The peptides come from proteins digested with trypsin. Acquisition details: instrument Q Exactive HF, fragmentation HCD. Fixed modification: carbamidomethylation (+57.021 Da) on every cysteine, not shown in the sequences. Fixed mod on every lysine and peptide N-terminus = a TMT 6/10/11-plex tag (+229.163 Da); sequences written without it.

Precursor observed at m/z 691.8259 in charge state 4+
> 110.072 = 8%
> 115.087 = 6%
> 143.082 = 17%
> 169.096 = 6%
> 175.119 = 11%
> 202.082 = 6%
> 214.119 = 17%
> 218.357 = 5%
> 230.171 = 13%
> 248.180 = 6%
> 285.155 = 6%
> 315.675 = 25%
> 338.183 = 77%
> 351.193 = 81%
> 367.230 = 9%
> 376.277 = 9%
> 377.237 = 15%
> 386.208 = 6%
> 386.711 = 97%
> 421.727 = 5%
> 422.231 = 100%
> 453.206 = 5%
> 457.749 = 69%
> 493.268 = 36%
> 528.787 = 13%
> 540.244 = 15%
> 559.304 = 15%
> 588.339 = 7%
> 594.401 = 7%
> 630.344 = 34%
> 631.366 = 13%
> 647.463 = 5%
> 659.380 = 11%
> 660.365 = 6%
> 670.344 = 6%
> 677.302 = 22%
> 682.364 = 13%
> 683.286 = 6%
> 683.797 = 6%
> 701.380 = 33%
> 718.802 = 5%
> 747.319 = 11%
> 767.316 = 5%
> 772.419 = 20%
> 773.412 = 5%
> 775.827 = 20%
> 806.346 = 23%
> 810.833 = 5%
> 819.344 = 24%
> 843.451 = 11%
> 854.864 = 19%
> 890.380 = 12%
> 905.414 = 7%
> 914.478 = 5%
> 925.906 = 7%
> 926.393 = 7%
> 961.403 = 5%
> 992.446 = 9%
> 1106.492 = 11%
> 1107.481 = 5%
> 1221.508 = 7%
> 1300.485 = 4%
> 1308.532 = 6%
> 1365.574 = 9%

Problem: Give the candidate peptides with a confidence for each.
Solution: {"GGGSAAAAAAAAASGGAGSDNSVEHSDYR": "99%"}

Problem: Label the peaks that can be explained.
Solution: 110.072: H immonium, 115.087: internal AA-CO, 143.082: internal AA, 175.119: y1, 202.082: internal NS, 214.119: internal AAA, 230.171: intact tag, 285.155: internal AAAA, 338.183: y2, 453.206: y3, 540.244: y4, 559.304: b5, 630.344: b6, 677.302: y5, 683.286: y12(2+), 701.380: b7, 718.802: y13(2+), 747.319: y14(2+), 767.316: y15-NH3(2+), 772.419: b8, 775.827: y15(2+), 806.346: y6, 810.833: y16-NH3(2+), 819.344: y16(2+), 843.451: b9, 854.864: y17(2+), 890.380: y18(2+), 905.414: y7, 914.478: b10, 925.906: y19(2+), 961.403: y20(2+), 992.446: y8, 1106.492: y9, 1221.508: y10, 1308.532: y11, 1365.574: y12

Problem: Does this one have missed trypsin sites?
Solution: Missed sites: 0.